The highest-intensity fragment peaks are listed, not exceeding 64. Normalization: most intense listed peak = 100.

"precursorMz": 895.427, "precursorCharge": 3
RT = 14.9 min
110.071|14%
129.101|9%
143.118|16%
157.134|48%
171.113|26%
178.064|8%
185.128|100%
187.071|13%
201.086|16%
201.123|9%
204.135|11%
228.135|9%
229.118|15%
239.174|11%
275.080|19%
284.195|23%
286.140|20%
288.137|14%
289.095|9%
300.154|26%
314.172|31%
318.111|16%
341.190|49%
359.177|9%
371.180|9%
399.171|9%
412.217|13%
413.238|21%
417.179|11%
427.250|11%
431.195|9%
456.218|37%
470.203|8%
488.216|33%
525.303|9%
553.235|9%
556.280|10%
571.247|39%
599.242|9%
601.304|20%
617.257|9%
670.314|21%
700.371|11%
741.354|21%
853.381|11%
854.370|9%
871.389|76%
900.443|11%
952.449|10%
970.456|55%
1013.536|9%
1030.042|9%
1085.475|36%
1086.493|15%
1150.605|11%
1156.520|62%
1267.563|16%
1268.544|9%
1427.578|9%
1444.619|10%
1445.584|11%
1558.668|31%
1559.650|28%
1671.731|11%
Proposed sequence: LAVEGMVAELINC[+57.0215]QADVNAVDDH[+15.9949]GK - 0.99
Molecular formula: C111H182N32O41S2
Monoisotopic mass: 2683.2582 Da
Intensity explained: 69%
Cleavages seen: 14 of 24
Precursor neutral mass: 2683.259 Da
Stretches of unproven order: L1-A2, G5-M6, A8-E9, C13-Q14, N18-H23, G24-K25
Peak annotations:
110.071 imm(H)
129.101 y1-18
143.118 int. AV-28
157.134 a2
171.113 int. AV
185.128 b2
187.071 int. EG
201.086 int. AE
201.123 int. VE-28
204.135 y2
228.135 int. IN
229.118 int. VE
275.080 int. NC[+57.0215]
284.195 b3
286.140 int. VEG
288.137 int. GMV
289.095 int. C[+57.0215]Q
300.154 int. AVE
314.172 int. AEL
318.111 int. EGM
359.177 int. GMVA
413.238 b4
417.179 int. VEGM
431.195 int. MVAE
601.304 b6
700.371 b7
853.381 y8-18
854.370 y8-17
871.389 y8
900.443 b9
952.449 y9-18
970.456 y9
1013.536 b10
1085.475 y10
1156.520 y11
1267.563 y12-17
1427.578 y13-17
1444.619 y13
1558.668 y14
1671.731 y15

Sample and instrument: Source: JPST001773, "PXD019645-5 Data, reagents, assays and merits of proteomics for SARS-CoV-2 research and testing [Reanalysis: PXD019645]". Enzymatic digestion was performed using trypsin. Instrument used: Orbitrap Fusion Lumos.